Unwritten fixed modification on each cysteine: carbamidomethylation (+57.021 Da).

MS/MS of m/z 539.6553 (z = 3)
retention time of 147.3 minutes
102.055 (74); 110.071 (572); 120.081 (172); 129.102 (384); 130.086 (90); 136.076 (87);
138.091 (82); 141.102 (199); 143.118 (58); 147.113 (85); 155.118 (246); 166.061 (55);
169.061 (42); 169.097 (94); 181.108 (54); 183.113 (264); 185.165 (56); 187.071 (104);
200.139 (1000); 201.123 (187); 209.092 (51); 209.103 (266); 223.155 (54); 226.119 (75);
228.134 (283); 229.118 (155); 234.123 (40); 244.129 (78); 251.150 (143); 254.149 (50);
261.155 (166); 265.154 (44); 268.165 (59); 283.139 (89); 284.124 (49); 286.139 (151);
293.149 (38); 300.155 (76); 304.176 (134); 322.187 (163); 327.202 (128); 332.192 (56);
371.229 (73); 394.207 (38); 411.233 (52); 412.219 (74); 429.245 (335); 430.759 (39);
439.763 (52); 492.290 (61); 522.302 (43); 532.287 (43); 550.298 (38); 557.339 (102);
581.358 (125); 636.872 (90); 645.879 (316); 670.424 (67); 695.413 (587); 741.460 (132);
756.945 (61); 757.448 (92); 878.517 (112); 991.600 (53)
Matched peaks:
  200.139 a2+
  695.413 y13++
  110.071 H immonium
  129.102 y1-H2O+
  429.245 y4+
  645.879 y12++
  228.134 b2+
  209.103 internal-HA
  141.102 internal-PA-CO
  201.123 internal-VE-CO
  261.155 y2+
  322.187 internal-LHA
  229.118 internal-VE
  286.139 internal-VEG
  251.150 internal-LH
  741.460 y7+
  327.202 b3+
  581.358 y11++
  878.517 y8+
  187.071 internal-EG
  557.339 y5+
  169.097 internal-PA
  636.872 y12-H2O++
  130.086 y1-NH3+
  283.139 internal-PAN
  147.113 y1+
  244.129 y2-NH3+
  300.155 internal-EGI
  412.219 y4-NH3+
  102.055 E immonium
  670.424 y6+
  332.192 y3+
  223.155 internal-LH-CO
  181.108 internal-HA-CO
  991.600 y9+
  439.763 y8++
  411.233 y4-H2O+
  522.302 b10-NH3++
  169.061 internal-EG-H2O
Proposed sequence: NLVEGILHAIKPANK (99%)
Modified residues: none | Formula: C73H125N21O20 | Mass error: +1.9 ppm | Explained intensity: 77% | Bonds covered: 12 of 14 | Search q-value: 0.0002 | Organism: Brugia malayi | Residues whose order the peaks leave open: N1-L2, G5-I6

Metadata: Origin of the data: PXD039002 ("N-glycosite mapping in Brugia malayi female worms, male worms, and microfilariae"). The specimen is from Brugia malayi. The sample: material: microfilariae; time: microfilariae; treatment: PNGase F deglycosylation in 18O water; extract: total tryptic peptides (no enrichment). Enzyme used for proteolysis: trypsin. Spectra from Q Exactive, fragmentation method HCD.